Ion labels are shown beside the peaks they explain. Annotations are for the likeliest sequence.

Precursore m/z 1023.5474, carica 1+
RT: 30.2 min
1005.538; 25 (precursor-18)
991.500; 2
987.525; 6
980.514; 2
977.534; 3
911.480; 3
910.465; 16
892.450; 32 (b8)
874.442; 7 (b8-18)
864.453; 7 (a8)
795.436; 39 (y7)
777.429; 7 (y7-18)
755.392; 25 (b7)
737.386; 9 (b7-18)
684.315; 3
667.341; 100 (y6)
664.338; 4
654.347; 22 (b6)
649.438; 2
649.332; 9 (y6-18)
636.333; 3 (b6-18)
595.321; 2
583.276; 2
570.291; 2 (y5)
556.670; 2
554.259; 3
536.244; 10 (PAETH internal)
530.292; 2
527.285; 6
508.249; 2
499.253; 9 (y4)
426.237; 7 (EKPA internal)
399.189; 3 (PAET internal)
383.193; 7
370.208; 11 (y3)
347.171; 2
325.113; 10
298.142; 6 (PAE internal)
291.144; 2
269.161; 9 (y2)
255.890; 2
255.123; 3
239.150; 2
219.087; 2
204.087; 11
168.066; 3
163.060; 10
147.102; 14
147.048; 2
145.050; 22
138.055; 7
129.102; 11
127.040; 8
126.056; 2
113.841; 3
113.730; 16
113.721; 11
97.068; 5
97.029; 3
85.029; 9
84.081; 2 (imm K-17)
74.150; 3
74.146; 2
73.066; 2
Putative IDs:
* VEKPAETHL - very high, 99%
Elemental formula: C45H74N12O15
Monoisotopic mass: 1022.5397 Da
Protein: DDRGK domain-containing protein 1 (DDRGK1, Q96HY6)
Precursor neutral mass: 1022.540 Da

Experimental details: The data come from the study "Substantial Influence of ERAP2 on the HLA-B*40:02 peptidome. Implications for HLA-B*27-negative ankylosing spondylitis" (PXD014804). Sample organism: Homo sapiens. HLA class I peptides immunopurified from 1x10^9 cells with W6/32 antibody, eluted with 1% TFA, 5 kDa filtered; Reprosil C18-Aqua capillary column, 180 min 7-40% acetonitrile gradient, Q Exactive Plus data-dependent MS/MS. The sample: strain: HMy2.C1R transfected with HLA-B*40:02; material: B lymphoblastoid cells; extract: HLA class I-bound peptides (W6/32 immunoaffinity, acid elution). Take into account that no protease digestion was applied to these peptides. The technique used to fragment the peptides was HCD.